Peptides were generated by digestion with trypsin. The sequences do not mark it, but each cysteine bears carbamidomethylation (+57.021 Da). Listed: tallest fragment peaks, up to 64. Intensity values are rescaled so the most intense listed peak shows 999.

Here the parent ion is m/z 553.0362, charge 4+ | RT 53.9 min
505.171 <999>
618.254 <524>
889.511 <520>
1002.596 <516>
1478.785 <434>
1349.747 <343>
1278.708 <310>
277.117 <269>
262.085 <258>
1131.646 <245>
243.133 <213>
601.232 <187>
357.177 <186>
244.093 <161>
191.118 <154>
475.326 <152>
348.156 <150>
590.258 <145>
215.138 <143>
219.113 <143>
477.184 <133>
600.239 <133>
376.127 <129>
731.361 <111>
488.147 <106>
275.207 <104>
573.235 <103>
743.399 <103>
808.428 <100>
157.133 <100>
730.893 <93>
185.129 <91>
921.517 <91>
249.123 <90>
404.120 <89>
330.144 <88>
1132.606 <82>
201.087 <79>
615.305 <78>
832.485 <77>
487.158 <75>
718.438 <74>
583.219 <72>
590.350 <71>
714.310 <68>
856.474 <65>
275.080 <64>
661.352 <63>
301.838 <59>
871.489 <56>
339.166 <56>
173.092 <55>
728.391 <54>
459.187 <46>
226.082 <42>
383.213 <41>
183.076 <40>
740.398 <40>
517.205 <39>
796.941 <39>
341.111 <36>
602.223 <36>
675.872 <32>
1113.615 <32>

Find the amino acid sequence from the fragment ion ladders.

Precursor m/z 553.0362 at 4+ works out to 2208.116 Da neutral mass.

In the y series, reading runs from the C-terminus and begins at water plus a proton (19.018):
y2 275.207: +256.189 = maybe K + K
y4 475.326: +200.119 = perhaps L/I + S, or T + V (order unknown)
y5 590.350: +115.024 = D
y6 718.438: +128.088 = K
y7 832.485: +114.047 = N
y8 889.511: +57.026 = G
y9 1002.596: +113.085 = L/I
y10 1131.646: +129.050 = E
y11 1278.708: +147.062 = F
y12 1349.747: +71.039 = A
y13 1478.785: +129.038 = E
MH+ - last y ion: 730.34 = an unread stretch

b series (read from the N-terminus; start 1.007, a proton):
b2 262.085: +261.078 = perhaps C(+57.02) + T, or M(+15.99) + N (order unknown)
b3 376.127: +114.042 = N
b4 505.171: +129.044 = E
b5 618.254: +113.083 = L/I

b 618.254 plus y 1478.785 differs from the neutral mass plus two protons by 113.09 = L/I

Reading, N- to C-terminus: [261.078 Da]NELLEAFELGNKD[200.119 Da][256.189 Da] (unresolved stretches are given as masses). I and L are not distinguished.

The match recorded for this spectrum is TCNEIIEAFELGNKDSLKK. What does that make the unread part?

261.078: TC[+57.0215], 261.078 by calculation
200.119: SL, 200.116 by calculation
256.189: KK, 256.190 by calculation
Its calculated mass is 2208.110 Da, and the precursor gives 2208.116.

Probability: 99%
Identified fragments: {"b4": 505.171, "b5": 618.254, "y8": 889.511, "y9": 1002.596, "y13": 1478.785, "y12": 1349.747, "y11": 1278.708, "internal FE": 277.117, "b2": 262.085, "y10": 1131.646, "internal EI": 243.133, "b5-17": 601.232, "internal NEI": 357.177, "internal NE": 244.093, "internal AF-28": 191.118, "y4": 475.326, "internal EAF": 348.156, "a5": 590.258, "internal EI-28": 215.138, "internal AF": 219.113, "b5-18": 600.239, "b3": 376.127, "b4-17": 488.147, "y2": 275.207, "y13-18^2": 730.893, "internal FE-28": 249.123, "internal CNE": 404.120, "internal EAF-18": 330.144, "internal EA": 201.087, "y7": 832.485, "b4-18": 487.158, "y6": 718.438, "y5": 590.350, "b6-17": 714.310, "internal CN": 275.080, "y8-18": 871.489, "internal NEI-18": 339.166, "internal EA-28": 173.092, "internal NE-18": 226.082, "internal EA-18": 183.076, "internal CNEI": 517.205, "y10-18": 1113.615}